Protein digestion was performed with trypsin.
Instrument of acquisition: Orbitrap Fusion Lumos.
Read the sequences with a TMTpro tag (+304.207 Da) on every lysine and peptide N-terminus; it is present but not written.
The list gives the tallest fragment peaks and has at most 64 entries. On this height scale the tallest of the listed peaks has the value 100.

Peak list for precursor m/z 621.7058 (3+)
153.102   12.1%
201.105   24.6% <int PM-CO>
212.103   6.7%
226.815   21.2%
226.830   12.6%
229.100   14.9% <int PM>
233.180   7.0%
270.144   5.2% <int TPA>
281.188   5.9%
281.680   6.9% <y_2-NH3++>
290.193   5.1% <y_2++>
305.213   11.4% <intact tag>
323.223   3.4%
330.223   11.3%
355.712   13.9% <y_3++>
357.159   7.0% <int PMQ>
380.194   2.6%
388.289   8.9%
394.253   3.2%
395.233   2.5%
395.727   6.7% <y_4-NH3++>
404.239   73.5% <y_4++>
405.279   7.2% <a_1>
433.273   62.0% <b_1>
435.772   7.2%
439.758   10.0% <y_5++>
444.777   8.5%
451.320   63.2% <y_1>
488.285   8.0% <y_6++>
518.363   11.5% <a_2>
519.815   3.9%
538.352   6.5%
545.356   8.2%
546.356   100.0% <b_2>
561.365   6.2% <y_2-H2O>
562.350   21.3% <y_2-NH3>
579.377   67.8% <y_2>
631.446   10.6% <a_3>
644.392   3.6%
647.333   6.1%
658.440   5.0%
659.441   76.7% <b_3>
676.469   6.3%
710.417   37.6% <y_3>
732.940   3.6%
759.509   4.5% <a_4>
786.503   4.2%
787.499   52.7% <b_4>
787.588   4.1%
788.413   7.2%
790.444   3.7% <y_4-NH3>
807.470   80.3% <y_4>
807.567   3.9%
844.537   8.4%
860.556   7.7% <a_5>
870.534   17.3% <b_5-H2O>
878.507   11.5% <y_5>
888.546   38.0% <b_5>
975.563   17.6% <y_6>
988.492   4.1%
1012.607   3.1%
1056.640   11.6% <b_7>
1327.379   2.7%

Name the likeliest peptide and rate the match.
QLLQTPAPMQK [99%]

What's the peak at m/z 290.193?
At m/z 290.193 the ion is y_2++, which denotes the last 2 residues (QK), charge 2+.

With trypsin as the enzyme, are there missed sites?
No.